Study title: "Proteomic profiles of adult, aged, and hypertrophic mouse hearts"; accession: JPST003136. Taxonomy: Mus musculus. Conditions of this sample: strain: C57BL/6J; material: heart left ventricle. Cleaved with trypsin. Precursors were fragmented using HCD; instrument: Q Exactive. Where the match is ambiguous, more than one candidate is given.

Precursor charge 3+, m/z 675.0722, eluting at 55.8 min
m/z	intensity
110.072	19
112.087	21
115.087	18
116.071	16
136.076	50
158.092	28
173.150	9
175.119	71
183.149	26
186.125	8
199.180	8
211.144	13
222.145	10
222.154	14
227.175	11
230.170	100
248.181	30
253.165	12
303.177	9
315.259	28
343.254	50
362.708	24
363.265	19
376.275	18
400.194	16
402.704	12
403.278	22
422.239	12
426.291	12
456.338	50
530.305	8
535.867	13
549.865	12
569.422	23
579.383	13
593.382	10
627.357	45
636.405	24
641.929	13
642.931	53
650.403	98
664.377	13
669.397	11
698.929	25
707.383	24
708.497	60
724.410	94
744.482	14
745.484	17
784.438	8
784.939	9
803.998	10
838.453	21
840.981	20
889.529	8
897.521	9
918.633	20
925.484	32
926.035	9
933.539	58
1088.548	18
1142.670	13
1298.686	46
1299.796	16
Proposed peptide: (tmt)-ILIRPLYSNPPLNGAR (almost certain)
Molecular formula: C90[13C]4H156N25[15N]O23
Calculated monoisotopic mass: 2022.1941 Da
Precursor mass error: +0.3 ppm
Bond coverage: 14 of 15
Species: Mus musculus
Interpreted peaks: 175.119 (y1), 303.177 (y3), 530.305 (y5), 627.357 (y6), 724.410 (y7), 362.708 (y7^2), 838.453 (y8), 925.484 (y9), 1088.548 (y10), 1298.686 (y12), 784.438 (y14^2), 840.981 (y15^2), 343.254 (b1), 456.338 (b2), 569.422 (b3), 363.265 (b4^2), 549.865 (b7^2), 593.382 (b8^2), 1299.796 (b9), 650.403 (b9^2), 698.929 (b10^2), 803.998 (b12^2), 889.529 (b14^2), 158.092 (y1-NH3), 400.194 (y4-NH3), 707.383 (y7-NH3), 708.497 (b4-NH3), 403.278 (b5-NH3^2), 918.633 (b6-NH3), 315.259 (a1), 669.397 (prec-NH3^3), 183.149 (int. PL-CO), 199.180 (int. LI-CO), 211.144 (int. PL), 227.175 (int. LI), 422.239 (int. NPPL), 112.087 (immonium R-NH3), 136.076 (immonium Y), 230.170 (whole tag), 784.939 (y14^2 isotope)